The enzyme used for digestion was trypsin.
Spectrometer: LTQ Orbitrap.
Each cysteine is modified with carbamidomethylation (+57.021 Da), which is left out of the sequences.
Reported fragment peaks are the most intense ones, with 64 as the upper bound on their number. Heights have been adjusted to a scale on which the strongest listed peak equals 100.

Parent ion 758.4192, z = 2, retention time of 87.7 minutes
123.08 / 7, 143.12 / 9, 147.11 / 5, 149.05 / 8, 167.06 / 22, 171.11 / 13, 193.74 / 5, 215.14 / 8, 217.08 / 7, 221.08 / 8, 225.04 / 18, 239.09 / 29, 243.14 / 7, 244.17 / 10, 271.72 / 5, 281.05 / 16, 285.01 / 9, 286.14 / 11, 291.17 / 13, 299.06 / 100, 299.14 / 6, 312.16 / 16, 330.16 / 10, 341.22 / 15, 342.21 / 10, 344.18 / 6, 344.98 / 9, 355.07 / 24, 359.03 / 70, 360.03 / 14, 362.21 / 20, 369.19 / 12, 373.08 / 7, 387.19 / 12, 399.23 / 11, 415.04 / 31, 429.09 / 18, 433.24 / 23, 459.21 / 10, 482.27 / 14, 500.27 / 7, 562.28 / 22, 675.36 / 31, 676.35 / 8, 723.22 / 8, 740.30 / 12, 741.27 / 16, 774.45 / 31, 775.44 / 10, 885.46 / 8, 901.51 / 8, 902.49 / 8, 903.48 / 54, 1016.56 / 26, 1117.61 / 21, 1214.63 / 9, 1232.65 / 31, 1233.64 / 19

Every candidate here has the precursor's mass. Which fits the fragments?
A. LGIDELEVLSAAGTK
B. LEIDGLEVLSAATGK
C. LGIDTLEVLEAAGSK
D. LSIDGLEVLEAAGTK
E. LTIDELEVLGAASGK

Best fit: C

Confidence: confident
Peak labels:
903.48: y9
774.45: y8
1232.65: y12
675.36: y7
1016.56: y10
433.24: y5
562.28: y6
1117.61: y11
362.21: y4
482.27: b5-H2O
171.11: b2
291.17: y3
399.23: b4
286.14: int GID
459.21: int DTLE
1214.63: y12-H2O
143.12: a2
885.46: y9-H2O
500.27: b5
147.11: y1